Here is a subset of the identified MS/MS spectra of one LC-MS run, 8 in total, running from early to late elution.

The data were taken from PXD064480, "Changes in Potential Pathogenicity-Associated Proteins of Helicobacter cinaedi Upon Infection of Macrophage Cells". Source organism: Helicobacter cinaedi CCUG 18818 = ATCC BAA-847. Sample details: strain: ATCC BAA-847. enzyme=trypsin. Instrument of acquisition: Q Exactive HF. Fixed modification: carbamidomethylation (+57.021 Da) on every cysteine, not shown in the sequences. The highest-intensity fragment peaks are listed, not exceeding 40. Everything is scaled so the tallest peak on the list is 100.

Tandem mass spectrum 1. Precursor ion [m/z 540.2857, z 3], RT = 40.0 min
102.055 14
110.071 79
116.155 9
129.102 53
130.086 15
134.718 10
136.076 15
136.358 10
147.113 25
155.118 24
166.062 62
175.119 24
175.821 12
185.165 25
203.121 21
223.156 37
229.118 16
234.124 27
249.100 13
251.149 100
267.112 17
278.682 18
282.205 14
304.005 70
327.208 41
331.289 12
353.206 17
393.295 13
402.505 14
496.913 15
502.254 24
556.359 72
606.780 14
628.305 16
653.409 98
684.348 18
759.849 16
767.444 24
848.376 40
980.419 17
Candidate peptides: {"IHIDENENPPKGVR selected as M+1": 0.85, "another sequence or form": 0.15}
Matched peaks:
102.055 14 imm E
110.071 79 imm H
116.155 9 ?
129.102 53 ?
130.086 15 ?
134.718 10 ?
136.076 15 ?
136.358 10 ?
147.113 25 ?
155.118 24 ?
166.062 62 ?
175.119 24 y(1)+
175.821 12 ?
185.165 25 ?
203.121 21 ?
223.156 37 a(2)+
229.118 16 internal ID
234.124 27 ?
249.100 13 ?
251.149 100 b(2)+
267.112 17 ?
278.682 18 y(5)++
282.205 14 ?
304.005 70 ?
327.208 41 y(6)++
331.289 12 ?
353.206 17 ?
393.295 13 ?
402.505 14 ?
496.913 15 ?
502.254 24 y(13)+++
556.359 72 y(5)+
606.780 14 ?
628.305 16 ?
653.409 98 y(6)+
684.348 18 y(12)++
759.849 16 ?
767.444 24 y(7)+
848.376 40 ?
980.419 17 ?

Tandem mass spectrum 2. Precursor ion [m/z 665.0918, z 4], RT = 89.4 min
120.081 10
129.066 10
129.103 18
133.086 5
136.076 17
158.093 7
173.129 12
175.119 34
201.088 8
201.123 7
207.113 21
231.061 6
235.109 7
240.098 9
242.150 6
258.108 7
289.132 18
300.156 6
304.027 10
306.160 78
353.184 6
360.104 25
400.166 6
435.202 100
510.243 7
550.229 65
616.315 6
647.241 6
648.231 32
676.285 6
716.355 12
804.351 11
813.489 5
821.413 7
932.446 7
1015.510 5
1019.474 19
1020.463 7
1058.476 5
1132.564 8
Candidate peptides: {"EQLQKPDISSVAEVISKQDQEER selected as M+1": 0.90}
Matched peaks:
120.081 10 ?
129.066 10 ?
129.103 18 ?
133.086 5 ?
136.076 17 ?
158.093 7 y(1)-NH3+
173.129 12 ?
175.119 34 y(1)+
201.088 8 ?
201.123 7 ?
207.113 21 ?
231.061 6 ?
235.109 7 ?
240.098 9 b(2)-H2O+
242.150 6 ?
258.108 7 b(2)+
289.132 18 ?
300.156 6 internal VAE
304.027 10 ?
306.160 78 ?
353.184 6 b(3)-H2O+
360.104 25 ?
400.166 6 ?
435.202 100 ?
510.243 7 y(8)++
550.229 65 ?
616.315 6 y(10)++
647.241 6 ?
648.231 32 ?
676.285 6 y(5)+
716.355 12 y(12)++
804.351 11 y(6)+
813.489 5 ?
821.413 7 b(7)-H2O+
932.446 7 y(7)+
1015.510 5 y(18)++
1019.474 19 y(8)+
1020.463 7 ?
1058.476 5 ?
1132.564 8 y(9)+

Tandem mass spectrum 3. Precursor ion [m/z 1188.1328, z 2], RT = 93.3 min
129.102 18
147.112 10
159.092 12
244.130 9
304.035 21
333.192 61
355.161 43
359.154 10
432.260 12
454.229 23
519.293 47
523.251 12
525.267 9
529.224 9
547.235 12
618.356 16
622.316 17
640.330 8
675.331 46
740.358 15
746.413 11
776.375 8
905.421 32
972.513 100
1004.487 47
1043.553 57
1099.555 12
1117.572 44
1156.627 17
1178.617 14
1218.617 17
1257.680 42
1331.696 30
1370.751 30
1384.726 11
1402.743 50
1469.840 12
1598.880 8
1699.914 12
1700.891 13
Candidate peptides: {"KDDTSKTEVITLAPEQVSVWK selected as M+1": 0.99}
Matched peaks:
129.102 18 y(1)-H2O+
147.112 10 y(1)+
159.092 12 imm W
244.130 9 b(2)+
304.035 21 ?
333.192 61 y(2)+
355.161 43 internal PEQ
359.154 10 b(3)+
432.260 12 y(3)+
454.229 23 internal PEQV
519.293 47 y(4)+
523.251 12 ?
525.267 9 ?
529.224 9 b(5)-H2O+
547.235 12 b(5)+
618.356 16 y(5)+
622.316 17 ?
640.330 8 internal PEQVSV
675.331 46 b(6)+
740.358 15 ?
746.413 11 y(6)+
776.375 8 b(7)+
905.421 32 b(8)+
972.513 100 y(8)+
1004.487 47 b(9)+
1043.553 57 y(9)+
1099.555 12 b(10)-H2O+
1117.572 44 b(10)+
1156.627 17 y(10)+
1178.617 14 precursor-H2O++
1218.617 17 b(11)+
1257.680 42 y(11)+
1331.696 30 b(12)+
1370.751 30 y(12)+
1384.726 11 b(13)-H2O+
1402.743 50 b(13)+
1469.840 12 y(13)+
1598.880 8 y(14)+
1699.914 12 y(15)+
1700.891 13 ?

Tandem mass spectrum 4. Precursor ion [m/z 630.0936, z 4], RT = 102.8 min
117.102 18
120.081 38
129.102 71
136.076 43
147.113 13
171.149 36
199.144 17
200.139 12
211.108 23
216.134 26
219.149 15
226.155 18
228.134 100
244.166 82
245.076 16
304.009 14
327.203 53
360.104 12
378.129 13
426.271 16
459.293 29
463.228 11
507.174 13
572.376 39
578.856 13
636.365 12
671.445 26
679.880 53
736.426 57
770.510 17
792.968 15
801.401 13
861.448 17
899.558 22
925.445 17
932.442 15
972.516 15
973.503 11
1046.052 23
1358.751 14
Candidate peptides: {"VQVVFDDEILSDEKEVVLSKPK selected as M+1": 0.99}
Matched peaks:
117.102 18 ?
120.081 38 imm F
129.102 71 y(1)-H2O+
136.076 43 ?
147.113 13 y(1)+
171.149 36 internal VV-CO
199.144 17 internal VV
200.139 12 a(2)+
211.108 23 b(2)-NH3+
216.134 26 internal SK
219.149 15 ?
226.155 18 y(2)-H2O+
228.134 100 b(2)+
244.166 82 y(2)+
245.076 16 internal DE
304.009 14 ?
327.203 53 b(3)+
360.104 12 internal DDE
378.129 13 internal FDD
426.271 16 b(4)+
459.293 29 y(4)+
463.228 11 ?
507.174 13 internal FDDE
572.376 39 y(5)+
578.856 13 y(10)++
636.365 12 y(11)++
671.445 26 y(6)+
679.880 53 y(12)++
736.426 57 y(13)++
770.510 17 y(7)+
792.968 15 y(14)++
801.401 13 ?
861.448 17 ?
899.558 22 y(8)+
925.445 17 ?
932.442 15 b(8)+
972.516 15 y(17)++
973.503 11 ?
1046.052 23 y(18)++
1358.751 14 y(12)+

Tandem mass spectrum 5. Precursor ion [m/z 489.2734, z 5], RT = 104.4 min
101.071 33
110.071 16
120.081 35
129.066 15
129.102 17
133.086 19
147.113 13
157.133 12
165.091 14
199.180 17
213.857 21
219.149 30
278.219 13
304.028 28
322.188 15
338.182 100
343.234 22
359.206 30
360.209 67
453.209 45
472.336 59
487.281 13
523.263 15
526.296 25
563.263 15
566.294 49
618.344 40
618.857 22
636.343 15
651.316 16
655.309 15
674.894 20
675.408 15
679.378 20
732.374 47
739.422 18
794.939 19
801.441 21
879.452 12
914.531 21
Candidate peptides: {"GANAHLSIAQELLAHLESNKPVK selected as M+2": 0.90}
Matched peaks:
101.071 33 a(2)+
110.071 16 imm H
120.081 35 ?
129.066 15 b(2)+
129.102 17 y(1)-H2O+
133.086 19 ?
147.113 13 y(1)+
157.133 12 ?
165.091 14 ?
199.180 17 ?
213.857 21 ?
219.149 30 ?
278.219 13 ?
304.028 28 ?
322.188 15 internal AHL
338.182 100 internal HLS
343.234 22 y(3)+
359.206 30 ?
360.209 67 ?
453.209 45 ?
472.336 59 ?
487.281 13 ?
523.263 15 ?
526.296 25 y(9)++
563.263 15 ?
566.294 49 ?
618.344 40 ?
618.857 22 ?
636.343 15 ?
651.316 16 b(7)+
655.309 15 ?
674.894 20 y(12)++
675.408 15 ?
679.378 20 ?
732.374 47 ?
739.422 18 y(13)++
794.939 19 y(14)-NH3++
801.441 21 y(7)+
879.452 12 ?
914.531 21 y(8)+

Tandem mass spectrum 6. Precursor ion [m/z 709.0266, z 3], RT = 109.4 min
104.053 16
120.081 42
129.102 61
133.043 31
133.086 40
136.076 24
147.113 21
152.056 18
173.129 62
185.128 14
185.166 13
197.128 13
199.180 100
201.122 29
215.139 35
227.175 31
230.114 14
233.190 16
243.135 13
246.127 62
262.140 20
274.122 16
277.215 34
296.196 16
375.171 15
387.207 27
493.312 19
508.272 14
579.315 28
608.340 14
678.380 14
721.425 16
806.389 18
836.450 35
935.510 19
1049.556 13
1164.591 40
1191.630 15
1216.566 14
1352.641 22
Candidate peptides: {"LICITATGMN[+0.9840]NVDLDFAKK": 0.90, "LICITATGMNN[+0.9840]VDLDFAKK": 0.05}
Too few site-determining ions to place the modification firmly.
Matched peaks, assuming the first:
104.053 16 imm M
120.081 42 imm F
129.102 61 y(1)-H2O+
133.043 31 imm C(cam)
133.086 40 ?
136.076 24 ?
147.113 21 y(1)+
152.056 18 ?
173.129 62 ?
185.128 14 ?
185.166 13 ?
197.128 13 ?
199.180 100 a(2)+
201.122 29 ?
215.139 35 ?
227.175 31 b(2)+
230.114 14 internal ATG
233.190 16 ?
243.135 13 ?
246.127 62 ?
262.140 20 ?
274.122 16 ?
277.215 34 ?
296.196 16 ?
375.171 15 internal CIT
387.207 27 b(3)+
493.312 19 y(4)+
508.272 14 ?
579.315 28 ?
608.340 14 y(5)+
678.380 14 ?
721.425 16 y(6)+
806.389 18 ?
836.450 35 y(7)+
935.510 19 y(8)+
1049.556 13 y(9)+
1164.591 40 y(10)+
1191.630 15 ?
1216.566 14 ?
1352.641 22 y(12)+

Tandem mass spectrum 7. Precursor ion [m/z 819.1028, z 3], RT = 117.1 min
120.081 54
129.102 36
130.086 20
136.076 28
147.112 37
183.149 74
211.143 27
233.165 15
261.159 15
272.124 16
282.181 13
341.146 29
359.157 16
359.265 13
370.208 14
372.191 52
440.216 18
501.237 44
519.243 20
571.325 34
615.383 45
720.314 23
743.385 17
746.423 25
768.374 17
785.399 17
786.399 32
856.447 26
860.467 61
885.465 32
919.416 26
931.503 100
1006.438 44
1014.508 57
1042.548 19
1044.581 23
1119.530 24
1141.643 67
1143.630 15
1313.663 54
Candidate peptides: {"DGVSVAKEVELADPIANMGAQLVK selected as M+1": 0.99}
Matched peaks:
120.081 54 ?
129.102 36 y(1)-H2O+
130.086 20 y(1)-NH3+
136.076 28 ?
147.112 37 y(1)+
183.149 74 internal PI-CO
211.143 27 internal PI
233.165 15 ?
261.159 15 ?
272.124 16 b(3)+
282.181 13 internal PIA
341.146 29 b(4)-H2O+
359.157 16 b(4)+
359.265 13 y(3)+
370.208 14 internal GAQL
372.191 52 ?
440.216 18 b(5)-H2O+
501.237 44 ?
519.243 20 ?
571.325 34 y(11)++
615.383 45 y(6)+
720.314 23 ?
743.385 17 ?
746.423 25 y(7)+
768.374 17 ?
785.399 17 ?
786.399 32 b(8)+
856.447 26 ?
860.467 61 y(8)+
885.465 32 b(9)+
919.416 26 ?
931.503 100 y(9)+
1006.438 44 ?
1014.508 57 b(10)+
1042.548 19 ?
1044.581 23 y(10)+
1119.530 24 ?
1141.643 67 y(11)+
1143.630 15 ?
1313.663 54 b(13)+

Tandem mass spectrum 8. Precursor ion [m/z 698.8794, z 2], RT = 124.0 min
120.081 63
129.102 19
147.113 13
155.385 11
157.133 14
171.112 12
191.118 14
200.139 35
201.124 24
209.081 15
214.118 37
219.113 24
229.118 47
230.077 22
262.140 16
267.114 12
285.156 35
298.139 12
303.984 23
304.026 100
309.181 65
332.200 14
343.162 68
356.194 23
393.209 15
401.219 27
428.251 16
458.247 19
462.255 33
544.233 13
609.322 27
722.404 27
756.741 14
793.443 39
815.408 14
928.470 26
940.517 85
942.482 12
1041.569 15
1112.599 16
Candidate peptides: {"LDNIFALFSIDK selected as M+1": 0.99}
Matched peaks:
120.081 63 imm F
129.102 19 y(1)-H2O+
147.113 13 y(1)+
155.385 11 ?
157.133 14 ?
171.112 12 ?
191.118 14 ?
200.139 35 ?
201.124 24 a(2)+
209.081 15 ?
214.118 37 ?
219.113 24 ?
229.118 47 b(2)+
230.077 22 ?
262.140 16 y(2)+
267.114 12 ?
285.156 35 ?
298.139 12 ?
303.984 23 ?
304.026 100 ?
309.181 65 ?
332.200 14 ?
343.162 68 b(3)+
356.194 23 ?
393.209 15 ?
401.219 27 ?
428.251 16 ?
458.247 19 ?
462.255 33 y(4)+
544.233 13 ?
609.322 27 y(5)+
722.404 27 y(6)+
756.741 14 ?
793.443 39 y(7)+
815.408 14 ?
928.470 26 ?
940.517 85 y(8)+
942.482 12 ?
1041.569 15 ?
1112.599 16 ?